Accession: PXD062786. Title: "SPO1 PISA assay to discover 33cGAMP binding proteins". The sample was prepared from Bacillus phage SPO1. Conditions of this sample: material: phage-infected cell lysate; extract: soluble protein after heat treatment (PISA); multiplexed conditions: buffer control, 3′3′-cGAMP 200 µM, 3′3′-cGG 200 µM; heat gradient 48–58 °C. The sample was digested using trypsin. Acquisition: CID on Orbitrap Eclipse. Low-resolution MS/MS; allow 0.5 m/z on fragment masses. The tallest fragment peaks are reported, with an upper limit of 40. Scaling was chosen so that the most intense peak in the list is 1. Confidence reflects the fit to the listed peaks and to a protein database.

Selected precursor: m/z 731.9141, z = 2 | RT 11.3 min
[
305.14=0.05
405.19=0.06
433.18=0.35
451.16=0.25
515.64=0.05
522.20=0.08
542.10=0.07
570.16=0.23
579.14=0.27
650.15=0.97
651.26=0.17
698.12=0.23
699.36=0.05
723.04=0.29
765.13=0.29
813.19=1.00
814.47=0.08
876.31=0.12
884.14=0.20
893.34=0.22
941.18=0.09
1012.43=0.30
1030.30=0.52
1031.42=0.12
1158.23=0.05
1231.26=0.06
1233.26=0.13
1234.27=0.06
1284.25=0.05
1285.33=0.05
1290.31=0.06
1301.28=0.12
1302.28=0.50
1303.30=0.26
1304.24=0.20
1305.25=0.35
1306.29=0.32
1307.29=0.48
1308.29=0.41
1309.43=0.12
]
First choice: [+304.2071]-QHQDAGAK[+304.2071]
ID confidence: 99%
Modified residues: a TMTpro tag on the N-terminus and a TMTpro tag on K8; Elemental formula: C50[13C]14H105N15[15N]4O19; Share of listed intensity explained: 64%; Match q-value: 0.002
Explained peaks: 405.19 (a1) | 433.18 (b1 or y1-18) | 451.16 (y1) | 515.64 (y7^2+) | 522.20 (y2) | 542.10 (a2) | 570.16 (b2) | 579.14 (y3) | 650.15 (y4) | 651.26 (y4 isotope) | 698.12 (b3) | 723.04 (p-18^2+) | 765.13 (y5) | 813.19 (b4) | 876.31 (y6-17) | 884.14 (b5) | 893.34 (y6) | 941.18 (b6) | 1012.43 (b7 or y7-18) | 1030.30 (y7) | 1031.42 (y7 isotope)